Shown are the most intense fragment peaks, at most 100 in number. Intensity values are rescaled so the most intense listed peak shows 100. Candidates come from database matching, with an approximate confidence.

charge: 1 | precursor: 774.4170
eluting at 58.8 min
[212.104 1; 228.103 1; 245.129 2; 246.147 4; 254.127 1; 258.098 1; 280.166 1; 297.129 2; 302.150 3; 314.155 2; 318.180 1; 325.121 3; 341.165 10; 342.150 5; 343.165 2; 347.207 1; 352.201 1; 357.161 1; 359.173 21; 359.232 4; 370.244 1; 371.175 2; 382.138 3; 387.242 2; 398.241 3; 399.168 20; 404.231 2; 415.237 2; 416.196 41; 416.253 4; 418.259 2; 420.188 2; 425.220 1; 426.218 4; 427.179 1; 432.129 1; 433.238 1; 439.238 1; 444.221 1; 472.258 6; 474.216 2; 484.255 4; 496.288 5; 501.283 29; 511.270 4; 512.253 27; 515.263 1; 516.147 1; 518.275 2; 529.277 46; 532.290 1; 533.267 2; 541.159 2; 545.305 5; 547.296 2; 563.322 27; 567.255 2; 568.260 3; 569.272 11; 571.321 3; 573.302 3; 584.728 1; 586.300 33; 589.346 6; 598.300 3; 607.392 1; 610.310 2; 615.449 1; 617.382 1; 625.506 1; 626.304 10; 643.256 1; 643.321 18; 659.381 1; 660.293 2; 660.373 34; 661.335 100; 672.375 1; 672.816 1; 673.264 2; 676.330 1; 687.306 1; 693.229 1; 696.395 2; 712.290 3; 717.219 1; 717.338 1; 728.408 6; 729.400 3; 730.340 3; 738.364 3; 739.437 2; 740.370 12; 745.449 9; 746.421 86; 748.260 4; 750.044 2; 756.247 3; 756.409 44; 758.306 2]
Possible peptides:
1. NPFGLGGL - near certain
Modified residues: none | Chemical formula: C36H55N9O10 | Monoisotopic mass: 773.4072 Da | Error: +3.3 ppm | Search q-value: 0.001 | Protein match: Ubiquilin-1 (UBQLN1, Q9UMX0) | Protein positions: 145-152 | Protein's organism: Homo sapiens | Neutral mass: 773.410 Da | Order taken from the database: none
Annotation: 212.104 [b2]; 245.129 [int PF]; 246.147 [y3]; 302.150 [int PFG]; 318.180 [int FGL]; 359.173 [b3]; 359.232 [y4]; 399.168 [b4-NH3]; 415.237 [int PFGL]; 416.196 [b4]; 416.253 [y5]; 472.258 [int PFGLG]; 501.283 [a5]; 511.270 [b5-H2O]; 512.253 [b5-NH3]; 529.277 [b5]; 563.322 [y6]; 569.272 [b6-NH3]; 586.300 [b6]; 626.304 [b7-NH3]; 643.321 [b7]; 660.373 [y7]; 756.409 [precursor-H2O]

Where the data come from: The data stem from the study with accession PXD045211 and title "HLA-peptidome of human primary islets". This sample is of Homo sapiens origin. Conditions of this sample: material: pancreatic islets; clinical group: non-diabetic donor; treatment: none (untreated); extract: HLA class I-bound peptides (W6/32 immunoprecipitation). Peptides analyzed as is, no protease digest. The experiment used timsTOF SCP as its mass spectrometer.